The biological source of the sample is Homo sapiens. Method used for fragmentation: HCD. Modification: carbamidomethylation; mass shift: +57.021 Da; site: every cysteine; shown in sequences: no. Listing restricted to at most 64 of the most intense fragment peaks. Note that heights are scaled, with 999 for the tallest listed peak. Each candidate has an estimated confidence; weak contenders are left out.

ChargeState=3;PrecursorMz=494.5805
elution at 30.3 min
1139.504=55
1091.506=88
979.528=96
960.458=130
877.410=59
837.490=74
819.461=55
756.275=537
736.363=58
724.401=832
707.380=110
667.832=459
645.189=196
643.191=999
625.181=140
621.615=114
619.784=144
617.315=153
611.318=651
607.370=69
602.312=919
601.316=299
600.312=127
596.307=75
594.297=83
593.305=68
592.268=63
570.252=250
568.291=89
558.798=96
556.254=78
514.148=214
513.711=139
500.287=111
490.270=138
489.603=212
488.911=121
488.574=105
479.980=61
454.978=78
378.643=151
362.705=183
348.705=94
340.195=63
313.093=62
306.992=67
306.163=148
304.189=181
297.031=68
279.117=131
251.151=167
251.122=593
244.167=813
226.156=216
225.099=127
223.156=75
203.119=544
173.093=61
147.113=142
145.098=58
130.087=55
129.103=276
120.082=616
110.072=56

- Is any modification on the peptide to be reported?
  Nope.

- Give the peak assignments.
  - y1+ +K, 147.113
- y2+ +P, 244.167
- y8+, 979.528
- y8++, 490.270
- y9++ +H, 558.798
- y10++ +S, 602.312
- y11++ +M, 667.832
- b2+ +FM, 279.117
- b8++, 513.711
- b9+ +L, 1139.504
- b9++, 570.252
- b10++ +V, 619.784
- y1-H2O+, 129.103
- y1-NH3+, 130.087
- y2-H2O+, 226.156
- y6-H2O++, 348.705
- y10-H2O++, 593.305
- a2+, 251.122
- parent-H2O+++, 488.574
- parent-NH3+++, 488.911
- immonium H, 110.072
- immonium F, 120.082

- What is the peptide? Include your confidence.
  {"FMSHHQEELVPK": "99%"}

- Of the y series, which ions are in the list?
  y1, y2, y8, y9, y10 and y11.